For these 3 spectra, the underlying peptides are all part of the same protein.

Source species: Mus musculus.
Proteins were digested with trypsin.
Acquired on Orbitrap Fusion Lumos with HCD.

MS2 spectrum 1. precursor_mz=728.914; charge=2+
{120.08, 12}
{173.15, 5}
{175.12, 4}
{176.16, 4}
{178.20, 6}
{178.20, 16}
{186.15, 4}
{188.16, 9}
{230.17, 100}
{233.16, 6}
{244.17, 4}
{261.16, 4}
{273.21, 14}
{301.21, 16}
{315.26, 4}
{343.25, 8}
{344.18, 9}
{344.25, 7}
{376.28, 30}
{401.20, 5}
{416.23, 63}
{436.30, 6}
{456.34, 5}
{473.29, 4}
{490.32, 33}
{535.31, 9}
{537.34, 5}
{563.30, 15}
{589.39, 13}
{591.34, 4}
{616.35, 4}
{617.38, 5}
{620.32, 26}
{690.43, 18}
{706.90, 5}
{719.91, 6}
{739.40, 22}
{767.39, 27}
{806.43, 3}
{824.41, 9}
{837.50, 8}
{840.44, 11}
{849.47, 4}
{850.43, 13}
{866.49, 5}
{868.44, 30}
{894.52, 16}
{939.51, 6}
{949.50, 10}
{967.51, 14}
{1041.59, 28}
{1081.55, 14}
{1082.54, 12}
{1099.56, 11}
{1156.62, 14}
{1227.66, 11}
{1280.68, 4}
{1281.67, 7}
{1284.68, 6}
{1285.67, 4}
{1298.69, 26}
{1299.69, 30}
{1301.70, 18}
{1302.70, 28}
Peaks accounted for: y1 +K(tmt) = 376.28 | y2 +N = 490.32 | y3 +V = 589.39 | y4 +T = 690.43 | y5 +F = 837.50 | y6 +G = 894.52 | y7 +F = 1041.59 | y8 +D = 1156.62 | b1 +(tmt)-A = 301.21 | b2 +D = 416.23 | b3 +F = 563.30 | b4 +G = 620.32 | b5 +F = 767.39 | b6 +T = 868.44 | b7 +V = 967.51 | b8 +N = 1081.55 | y2-NH3 = 473.29 | b6-H2O = 850.43 | b7-H2O = 949.50 | a1 = 273.21 | a3 = 535.31 | a5 = 739.40 | a6 = 840.44 | a7 = 939.51 | p-H2O++ = 719.91 | imm. F = 120.08 | tag ion = 230.17
Top hit: (tmt)-ADFGFTVNK(tmt)
Estimated confidence: 99%

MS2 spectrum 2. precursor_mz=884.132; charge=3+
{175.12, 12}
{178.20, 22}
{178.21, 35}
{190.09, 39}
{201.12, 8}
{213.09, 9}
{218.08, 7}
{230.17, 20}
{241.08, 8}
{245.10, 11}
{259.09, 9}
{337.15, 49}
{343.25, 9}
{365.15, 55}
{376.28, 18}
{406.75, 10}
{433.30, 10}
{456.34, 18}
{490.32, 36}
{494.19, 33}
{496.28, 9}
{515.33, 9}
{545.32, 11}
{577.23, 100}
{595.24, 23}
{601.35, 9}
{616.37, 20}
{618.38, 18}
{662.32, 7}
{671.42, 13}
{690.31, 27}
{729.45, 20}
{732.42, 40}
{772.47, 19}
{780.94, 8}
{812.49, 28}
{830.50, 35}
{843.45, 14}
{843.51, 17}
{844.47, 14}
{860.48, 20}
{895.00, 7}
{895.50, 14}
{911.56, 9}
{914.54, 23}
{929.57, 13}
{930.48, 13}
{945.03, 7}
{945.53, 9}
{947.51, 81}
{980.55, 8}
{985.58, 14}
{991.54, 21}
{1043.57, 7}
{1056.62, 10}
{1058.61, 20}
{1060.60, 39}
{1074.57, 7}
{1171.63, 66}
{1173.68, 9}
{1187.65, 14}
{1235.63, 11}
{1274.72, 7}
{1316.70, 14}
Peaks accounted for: y1 +R = 175.12 | y4 +AIW = 545.32 | y7 +GLE = 844.47 | y8 +F = 991.54 | y10 +PM(ox) = 1235.63 | b1 +(tmt)-L = 343.25 | b2 +I = 456.34 | b3 +C(cam) = 616.37 | b4 +L = 729.45 | b5 +T = 830.50 | b6 +V = 929.57 | b7 +E = 1058.61 | b8 +E = 1187.65 | b9 +E = 1316.70 | y9-CH4SO = 1074.57 | y10-CH4SO = 1171.63 | b5-H2O = 812.49 | b6-H2O = 911.56 | tag ion = 230.17
Top hit: (tmt)-LIC(cam)LTVEEEVPM(ox)FGLEAIWR
Estimated confidence: 99%

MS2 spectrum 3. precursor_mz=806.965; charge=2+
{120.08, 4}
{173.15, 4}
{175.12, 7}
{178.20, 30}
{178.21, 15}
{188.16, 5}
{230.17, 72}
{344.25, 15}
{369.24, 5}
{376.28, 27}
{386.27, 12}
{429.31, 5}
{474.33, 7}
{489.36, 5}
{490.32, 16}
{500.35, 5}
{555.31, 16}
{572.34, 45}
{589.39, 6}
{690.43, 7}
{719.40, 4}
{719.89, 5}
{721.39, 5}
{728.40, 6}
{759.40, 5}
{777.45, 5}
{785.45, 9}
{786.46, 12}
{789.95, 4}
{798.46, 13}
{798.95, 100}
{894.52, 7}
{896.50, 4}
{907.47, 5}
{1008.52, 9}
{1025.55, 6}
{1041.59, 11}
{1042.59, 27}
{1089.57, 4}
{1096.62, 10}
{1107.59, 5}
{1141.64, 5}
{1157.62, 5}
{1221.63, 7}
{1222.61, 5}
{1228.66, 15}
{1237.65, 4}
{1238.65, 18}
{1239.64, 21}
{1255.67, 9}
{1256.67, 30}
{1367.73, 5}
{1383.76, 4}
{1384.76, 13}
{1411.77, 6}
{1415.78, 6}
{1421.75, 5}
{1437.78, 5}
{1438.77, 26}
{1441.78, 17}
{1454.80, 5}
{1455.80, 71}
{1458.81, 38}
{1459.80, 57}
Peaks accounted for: y1 +K(tmt) = 376.28 | y2 +N = 490.32 | y3 +V = 589.39 | y4 +T = 690.43 | y6 +GF = 894.52 | y7 +F = 1041.59 | b1 +(tmt)-R = 386.27 | b3 +AD = 572.34 | b4 +F = 719.40 | b9 = 1237.65 | b3-NH3 = 555.31 | b5-NH3 = 759.40 | a2 = 429.31 | imm. F = 120.08 | tag ion = 230.17
Top hit: (tmt)-RADFGFTVNK(tmt)
Estimated confidence: 99%

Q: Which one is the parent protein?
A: Sarcosine dehydrogenase, mitochondrial (Sardh, Q99LB7).

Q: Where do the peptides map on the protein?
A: LICLTVEEEVPMFGLEAIWR (826-845), RADFGFTVNK (855-864), ADFGFTVNK (856-864).

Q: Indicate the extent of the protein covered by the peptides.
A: That is 30 of 919 residues, so 3%.